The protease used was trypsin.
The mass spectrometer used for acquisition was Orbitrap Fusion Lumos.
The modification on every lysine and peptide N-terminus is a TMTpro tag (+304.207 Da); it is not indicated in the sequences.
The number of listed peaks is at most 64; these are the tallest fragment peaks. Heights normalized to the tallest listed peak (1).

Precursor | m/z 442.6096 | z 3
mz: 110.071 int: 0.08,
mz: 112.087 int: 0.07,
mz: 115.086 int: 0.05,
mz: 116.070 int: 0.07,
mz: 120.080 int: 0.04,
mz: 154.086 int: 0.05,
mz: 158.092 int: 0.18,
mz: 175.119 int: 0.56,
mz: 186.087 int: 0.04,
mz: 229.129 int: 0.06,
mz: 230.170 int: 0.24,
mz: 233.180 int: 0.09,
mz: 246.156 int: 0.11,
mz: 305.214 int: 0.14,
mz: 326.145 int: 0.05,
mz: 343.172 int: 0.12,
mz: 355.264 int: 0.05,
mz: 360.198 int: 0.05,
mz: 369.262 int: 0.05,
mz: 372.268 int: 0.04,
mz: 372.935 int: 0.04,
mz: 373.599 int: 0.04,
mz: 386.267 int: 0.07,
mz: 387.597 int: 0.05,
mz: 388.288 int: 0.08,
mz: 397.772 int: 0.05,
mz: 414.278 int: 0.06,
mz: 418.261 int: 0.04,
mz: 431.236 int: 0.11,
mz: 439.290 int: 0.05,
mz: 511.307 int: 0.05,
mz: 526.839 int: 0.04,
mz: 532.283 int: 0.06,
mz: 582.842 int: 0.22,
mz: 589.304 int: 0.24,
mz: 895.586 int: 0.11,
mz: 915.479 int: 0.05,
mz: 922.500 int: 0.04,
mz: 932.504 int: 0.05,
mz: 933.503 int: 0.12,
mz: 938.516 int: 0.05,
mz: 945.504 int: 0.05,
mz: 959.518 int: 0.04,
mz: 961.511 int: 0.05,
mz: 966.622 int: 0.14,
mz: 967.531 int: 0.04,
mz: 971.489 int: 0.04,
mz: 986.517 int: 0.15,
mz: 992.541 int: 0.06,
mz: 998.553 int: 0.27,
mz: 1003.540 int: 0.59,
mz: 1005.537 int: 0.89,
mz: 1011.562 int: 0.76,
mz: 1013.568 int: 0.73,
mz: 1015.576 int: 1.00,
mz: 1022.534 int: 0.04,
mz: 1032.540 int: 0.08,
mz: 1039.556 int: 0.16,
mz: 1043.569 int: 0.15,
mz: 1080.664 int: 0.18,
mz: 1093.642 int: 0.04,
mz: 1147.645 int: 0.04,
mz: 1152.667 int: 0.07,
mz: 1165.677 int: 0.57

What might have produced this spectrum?
KGTANAR
Probability: 99%
Next best: nothing close

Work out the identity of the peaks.
| m/z | ion |
|---|---|
| 112.087 | immonium R-NH3 |
| 158.092 | y_1-NH3 |
| 175.119 | y_1 |
| 229.129 | y_2-NH3 |
| 246.156 | y_2 |
| 305.214 | intact tag |
| 343.172 | y_3-NH3 |
| 360.198 | y_3 |
| 369.262 | b_1(2+) |
| 397.772 | b_2(2+) |
| 431.236 | y_4 |
| 439.290 | b_3-H2O(2+) |
| 532.283 | y_5 |
| 589.304 | y_6 |
| 895.586 | b_3 |
| 966.622 | b_4 |
| 1080.664 | b_5 |

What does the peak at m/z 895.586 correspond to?
The peak at m/z 895.586 is b_3: the first 3 residues (KGT), charge 1+.